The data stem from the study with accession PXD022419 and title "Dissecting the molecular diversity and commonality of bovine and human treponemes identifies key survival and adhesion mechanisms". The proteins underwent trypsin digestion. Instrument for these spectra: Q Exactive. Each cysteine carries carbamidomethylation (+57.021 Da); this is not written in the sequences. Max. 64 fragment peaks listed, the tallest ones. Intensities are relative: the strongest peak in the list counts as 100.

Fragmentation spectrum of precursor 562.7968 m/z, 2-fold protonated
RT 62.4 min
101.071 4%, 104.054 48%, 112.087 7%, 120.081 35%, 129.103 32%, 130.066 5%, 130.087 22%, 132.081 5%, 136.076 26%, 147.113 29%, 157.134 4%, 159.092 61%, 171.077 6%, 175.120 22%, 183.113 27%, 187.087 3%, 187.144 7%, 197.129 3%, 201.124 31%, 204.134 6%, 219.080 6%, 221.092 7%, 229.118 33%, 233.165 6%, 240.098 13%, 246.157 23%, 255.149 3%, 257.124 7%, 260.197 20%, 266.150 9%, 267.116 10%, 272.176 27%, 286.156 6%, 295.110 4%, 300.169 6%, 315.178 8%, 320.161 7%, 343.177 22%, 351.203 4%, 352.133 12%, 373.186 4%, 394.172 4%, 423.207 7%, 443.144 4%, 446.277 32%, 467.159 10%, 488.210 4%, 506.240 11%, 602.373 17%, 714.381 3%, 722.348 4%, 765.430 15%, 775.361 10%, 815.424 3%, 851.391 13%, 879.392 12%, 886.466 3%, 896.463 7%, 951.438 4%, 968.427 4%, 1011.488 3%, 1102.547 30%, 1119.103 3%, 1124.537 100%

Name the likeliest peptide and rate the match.
LDMYGVWIK (98%)

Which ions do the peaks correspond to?
104.054 immonium M
129.103 y1-H2O
130.087 y1-NH3
136.076 immonium Y
147.113 y1
159.092 immonium W
201.124 a2
229.118 b2
260.197 y2
320.161 int(YGV)
343.177 int(GVW)
352.133 int(MYG)
446.277 y3
467.159 int(DMYG)
506.240 int(YGVW)
765.430 y6
896.463 y7
1011.488 y8

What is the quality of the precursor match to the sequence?
Error +4.8 ppm vs. calculated m/z 562.7941.

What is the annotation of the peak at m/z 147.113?
It is y1 at m/z 147.113: the last residue (K), charge 1+.

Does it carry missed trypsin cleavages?
None were missed.

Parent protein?
Uncharacterized protein (FUT82_10830, A0A0B7GVH1, Treponema phagedenis), residues 26 to 34; it is shared, with other genes numbering 2.